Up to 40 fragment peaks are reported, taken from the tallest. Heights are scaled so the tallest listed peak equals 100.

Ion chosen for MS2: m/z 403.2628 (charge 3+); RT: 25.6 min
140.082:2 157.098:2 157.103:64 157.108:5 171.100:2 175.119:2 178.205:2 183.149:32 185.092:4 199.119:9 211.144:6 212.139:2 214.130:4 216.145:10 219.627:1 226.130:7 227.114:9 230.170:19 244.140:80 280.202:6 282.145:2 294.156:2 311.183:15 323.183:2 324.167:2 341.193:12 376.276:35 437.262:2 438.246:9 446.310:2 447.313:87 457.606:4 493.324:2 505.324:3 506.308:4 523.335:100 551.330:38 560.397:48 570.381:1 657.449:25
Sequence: RSPPIPLAK[+229.1629] (99%)
Modifications: a TMT 6/10/11-plex tag on K9
Formula: C53[13C]4H99N14[15N]O13
Monoisotopic mass: 1206.7651 Da
Error: +1.2 ppm
Explained intensity: 80%
Protein match: Protein disulfide-isomerase A4 (Pdia4, P08003)
Taxon: Mus musculus
Observed mass: 1206.767 Da
Stretches of unproven order: R1-S2
Peaks accounted for: 523.34 a5; 447.31 y2; 244.14 b2; 560.40 y3; 551.33 b5; 376.28 y1; 183.15 int PI-CO; 657.45 y4; 230.17 tag ion; 341.19 b3; 216.15 a2; 227.11 b2-NH3; 438.25 b4; 226.13 b2-H2O; 211.14 int PI; 185.09 int SP; 324.17 b3-NH3; 323.18 b3-H2O; 157.10 int SP-CO; 282.15 int SPP; 171.10 b3^2+; 219.63 b4^2+

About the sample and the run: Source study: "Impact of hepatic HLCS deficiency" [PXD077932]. organism=Mus musculus. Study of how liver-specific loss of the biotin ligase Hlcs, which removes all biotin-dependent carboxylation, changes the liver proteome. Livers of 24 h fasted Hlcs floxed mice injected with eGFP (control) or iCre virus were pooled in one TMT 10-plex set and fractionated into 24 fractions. The sample: run type: fraction series; material: liver; genotype: Hlcs floxed; time: 24 h fasted; tmt mix: eGFP-injected control and iCre-injected Hlcs liver knockout; fraction: 2. The peptides result from digestion with trypsin. Fragmentation was carried out by HCD, with Orbitrap Fusion Lumos as the instrument.